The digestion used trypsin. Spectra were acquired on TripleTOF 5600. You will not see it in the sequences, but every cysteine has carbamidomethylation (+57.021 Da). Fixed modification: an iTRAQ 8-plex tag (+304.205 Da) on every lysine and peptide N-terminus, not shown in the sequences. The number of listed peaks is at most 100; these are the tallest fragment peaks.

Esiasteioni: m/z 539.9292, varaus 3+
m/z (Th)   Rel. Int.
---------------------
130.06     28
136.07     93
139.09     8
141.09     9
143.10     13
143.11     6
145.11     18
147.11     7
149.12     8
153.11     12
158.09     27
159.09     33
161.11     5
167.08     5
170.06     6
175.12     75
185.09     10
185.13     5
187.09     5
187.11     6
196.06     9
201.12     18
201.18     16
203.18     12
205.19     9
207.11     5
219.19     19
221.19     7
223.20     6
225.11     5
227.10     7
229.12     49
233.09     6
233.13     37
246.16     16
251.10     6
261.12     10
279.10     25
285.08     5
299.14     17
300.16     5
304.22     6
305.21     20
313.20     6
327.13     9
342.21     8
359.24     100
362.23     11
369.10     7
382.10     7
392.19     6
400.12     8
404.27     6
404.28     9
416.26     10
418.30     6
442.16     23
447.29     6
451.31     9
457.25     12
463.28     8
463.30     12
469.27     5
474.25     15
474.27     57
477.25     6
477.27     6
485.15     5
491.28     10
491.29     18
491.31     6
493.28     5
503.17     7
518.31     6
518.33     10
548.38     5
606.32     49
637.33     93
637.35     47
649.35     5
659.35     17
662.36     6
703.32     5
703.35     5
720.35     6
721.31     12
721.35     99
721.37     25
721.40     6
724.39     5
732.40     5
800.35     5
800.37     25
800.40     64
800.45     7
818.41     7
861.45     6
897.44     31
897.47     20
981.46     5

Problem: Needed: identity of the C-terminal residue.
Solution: Arginine (R)

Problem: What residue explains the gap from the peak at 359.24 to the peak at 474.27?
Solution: Taking the difference yields 115.03, in agreement with aspartate (D), residue mass 115.03.

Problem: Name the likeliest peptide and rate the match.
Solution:
  WDDPYYDIAR [99%]

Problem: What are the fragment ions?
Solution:
y3	359.24
b3	721.35
Imm-Y	136.07
y5	637.33
y1	175.12
y6	800.40
y4	474.27
b2	606.32
y4-NH3 2+	229.12
PY-CO internal	233.13
Imm-W	159.09
y7	897.44
y1-NH3	158.09
YD internal	279.10
cleaved tag	305.21
b1	491.29
YY-CO internal	299.14
y2	246.16
a1	463.30
y4-NH3	457.25
PY internal	261.12
YY internal	327.13
y3-NH3	342.21
b4	818.41
YD-CO internal	251.10
y6-NH3 2+	392.19
DIA internal	300.16
b5	981.46

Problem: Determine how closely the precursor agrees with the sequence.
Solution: Compared with the calculated m/z (539.9332), the error amounts to -7.4 ppm.